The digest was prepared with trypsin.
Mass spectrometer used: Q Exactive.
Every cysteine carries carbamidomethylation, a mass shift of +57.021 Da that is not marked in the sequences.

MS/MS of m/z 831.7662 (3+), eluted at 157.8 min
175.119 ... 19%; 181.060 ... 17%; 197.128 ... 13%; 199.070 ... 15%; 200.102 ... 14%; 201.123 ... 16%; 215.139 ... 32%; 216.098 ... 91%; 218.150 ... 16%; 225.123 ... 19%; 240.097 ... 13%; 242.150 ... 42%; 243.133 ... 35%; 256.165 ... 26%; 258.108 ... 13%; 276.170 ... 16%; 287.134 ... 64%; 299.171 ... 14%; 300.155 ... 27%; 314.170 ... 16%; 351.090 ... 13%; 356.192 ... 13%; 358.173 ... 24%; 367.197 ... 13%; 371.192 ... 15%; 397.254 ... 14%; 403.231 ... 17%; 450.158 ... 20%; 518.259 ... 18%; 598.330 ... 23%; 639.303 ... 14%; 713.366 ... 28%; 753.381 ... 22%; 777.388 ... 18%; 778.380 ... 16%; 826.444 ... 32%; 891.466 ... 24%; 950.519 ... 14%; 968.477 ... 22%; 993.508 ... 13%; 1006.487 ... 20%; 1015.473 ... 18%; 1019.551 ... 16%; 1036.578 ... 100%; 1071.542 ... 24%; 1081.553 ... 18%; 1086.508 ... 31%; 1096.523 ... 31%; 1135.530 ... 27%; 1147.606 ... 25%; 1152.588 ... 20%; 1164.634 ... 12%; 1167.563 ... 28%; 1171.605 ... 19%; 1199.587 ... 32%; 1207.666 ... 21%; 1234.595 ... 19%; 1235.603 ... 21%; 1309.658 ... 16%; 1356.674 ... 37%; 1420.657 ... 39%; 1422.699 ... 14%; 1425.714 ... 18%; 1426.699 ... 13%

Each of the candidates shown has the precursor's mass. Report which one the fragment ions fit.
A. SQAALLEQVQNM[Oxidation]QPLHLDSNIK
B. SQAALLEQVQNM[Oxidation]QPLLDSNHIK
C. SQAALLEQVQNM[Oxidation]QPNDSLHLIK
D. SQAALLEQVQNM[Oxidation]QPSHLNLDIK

B. Matching the b and y ions to the spectrum gives 9 for A, 11 for B, 8 for C and 8 for D.

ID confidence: 0.99
Ions assigned:
* 199.070 = b2-NH3
* 216.098 = b2
* 256.165 = int(AAL)
* 287.134 = b3
* 356.192 = int(QVQ)
* 358.173 = b4
* 371.192 = int(LEQ)
* 397.254 = y3
* 598.330 = y5
* 713.366 = y6
* 777.388 = y13++
* 826.444 = y7
* 1019.551 = y9-NH3
* 1036.578 = y9
* 1147.606 = y10-NH3
* 1164.634 = y10
* 1425.714 = y12